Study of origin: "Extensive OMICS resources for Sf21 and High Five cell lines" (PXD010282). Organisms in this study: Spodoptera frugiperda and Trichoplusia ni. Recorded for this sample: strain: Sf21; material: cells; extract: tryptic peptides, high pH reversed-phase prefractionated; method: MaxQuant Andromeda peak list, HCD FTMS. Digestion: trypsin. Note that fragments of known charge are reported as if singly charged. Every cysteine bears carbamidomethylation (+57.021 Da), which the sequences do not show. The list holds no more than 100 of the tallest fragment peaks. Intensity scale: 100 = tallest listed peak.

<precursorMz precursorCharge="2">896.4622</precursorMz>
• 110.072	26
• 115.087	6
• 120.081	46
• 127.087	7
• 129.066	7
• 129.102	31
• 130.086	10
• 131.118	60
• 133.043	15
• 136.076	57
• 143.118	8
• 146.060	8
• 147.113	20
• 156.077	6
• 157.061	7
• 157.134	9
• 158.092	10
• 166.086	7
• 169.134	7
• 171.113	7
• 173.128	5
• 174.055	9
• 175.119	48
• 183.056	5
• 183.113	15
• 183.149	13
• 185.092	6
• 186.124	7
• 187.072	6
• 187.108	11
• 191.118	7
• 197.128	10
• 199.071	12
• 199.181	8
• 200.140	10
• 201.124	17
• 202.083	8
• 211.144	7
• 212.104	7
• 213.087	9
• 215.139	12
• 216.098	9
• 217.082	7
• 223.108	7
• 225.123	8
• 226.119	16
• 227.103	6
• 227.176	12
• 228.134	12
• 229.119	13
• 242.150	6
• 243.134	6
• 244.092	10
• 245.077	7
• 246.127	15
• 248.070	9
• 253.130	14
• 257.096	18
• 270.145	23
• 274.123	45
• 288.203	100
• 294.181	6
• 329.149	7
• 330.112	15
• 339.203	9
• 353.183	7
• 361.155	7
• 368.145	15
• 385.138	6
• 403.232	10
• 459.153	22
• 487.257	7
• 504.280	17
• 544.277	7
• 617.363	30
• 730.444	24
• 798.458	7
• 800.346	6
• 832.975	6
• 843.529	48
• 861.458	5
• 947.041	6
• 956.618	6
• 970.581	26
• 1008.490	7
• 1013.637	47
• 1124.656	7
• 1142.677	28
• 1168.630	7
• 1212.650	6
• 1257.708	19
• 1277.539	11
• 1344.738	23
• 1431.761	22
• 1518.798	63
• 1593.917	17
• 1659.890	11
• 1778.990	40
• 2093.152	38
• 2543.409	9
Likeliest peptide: LCSSSDEGILLLTDLR - 0.99
Mods: only the fixed ones | Molecular formula: C75H130N20O28S | Monoisotopic mass: 1790.9084 Da | Matched intensity: 37% | Observed mass: 1790.910 Da | Stretches of unproven order: L1-C2
Ions assigned:
imm C(cam): 133.043
y1-17: 158.092
y1: 175.119
a2: 246.127
b2: 274.123
y2: 288.203
b3: 361.155
y3: 403.232
y4-17: 487.257
y4: 504.280
y5: 617.363
y6: 730.444
y7: 843.529
y8: 956.618
y9: 1013.637
y10-18: 1124.656
y10: 1142.677
y11: 1257.708
y12: 1344.738
y13: 1431.761
y14: 1518.798